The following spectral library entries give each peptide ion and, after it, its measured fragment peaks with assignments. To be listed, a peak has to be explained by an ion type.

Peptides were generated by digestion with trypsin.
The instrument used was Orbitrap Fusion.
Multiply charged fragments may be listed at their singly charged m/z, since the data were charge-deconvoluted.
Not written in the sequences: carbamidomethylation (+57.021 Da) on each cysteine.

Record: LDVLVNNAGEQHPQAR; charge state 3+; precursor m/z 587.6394
101.071(8)(Imm-Q) 102.055(5)(Imm-E)
110.071(21)(Imm-H) 175.119(28)(y1)
185.165(32)(internal VL-CO) 186.088(6)(internal NA)
187.107(13)(internal DV-CO) 201.123(21)(a2)
213.160(26)(internal VL) 214.119(14)(internal VN)
215.103(8)(internal DV) 229.093(17)(internal NN)
229.119(55)(b2) 300.128(5)(internal NNA)
328.189(44)(b3) 471.267(100)(y4)
608.326(26)(y5) 611.289(30)(y11++)
736.386(10)(y6) 922.461(27)(y8)
993.475(15)(y9) 1107.534(6)(y10)
1320.636(27)(y12)
Assignment confidence: firm